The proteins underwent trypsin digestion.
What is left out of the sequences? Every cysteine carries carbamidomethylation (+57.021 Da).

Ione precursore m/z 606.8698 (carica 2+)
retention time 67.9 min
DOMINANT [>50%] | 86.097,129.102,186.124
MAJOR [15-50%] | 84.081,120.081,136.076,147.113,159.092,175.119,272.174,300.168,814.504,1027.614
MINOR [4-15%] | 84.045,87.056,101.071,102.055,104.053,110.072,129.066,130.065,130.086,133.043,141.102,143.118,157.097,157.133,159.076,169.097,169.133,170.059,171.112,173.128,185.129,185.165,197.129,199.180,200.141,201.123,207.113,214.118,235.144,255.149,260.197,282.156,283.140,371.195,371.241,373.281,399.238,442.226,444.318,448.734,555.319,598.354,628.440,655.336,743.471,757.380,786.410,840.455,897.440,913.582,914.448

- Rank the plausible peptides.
  GKNVADAIAILK (99%)

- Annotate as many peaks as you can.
  immonium K-NH3 = 84.081 | immonium L/I = 86.097 | immonium N = 87.056 | y1-H2O = 129.102 | y1-NH3 = 130.086 | int. VA-CO = 143.118 | y1 = 147.113 | int. AI-CO = 157.133 | b2-NH3 = 169.097 | int. VA = 171.112 | int. AI = 185.129 | b2 = 186.124 | int. NV = 214.118 | y2 = 260.197 | a3 = 272.174 | b3-H2O = 282.156 | b3-NH3 = 283.140 | b3 = 300.168 | int. ADAI = 371.195 | a4 = 371.241 | y3 = 373.281 | b4 = 399.238 | y4 = 444.318 | parent-NH3^2+ = 598.354 | y6 = 628.440 | y7 = 743.471 | y8 = 814.504 | b9 = 840.455 | y9 = 913.582 | y10 = 1027.614

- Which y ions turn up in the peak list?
  y1, y2, y3, y4, y6, y7, y8, y9 and y10.

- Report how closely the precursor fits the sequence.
  That is an error of +1.1 ppm, since the calculated m/z is 606.8692.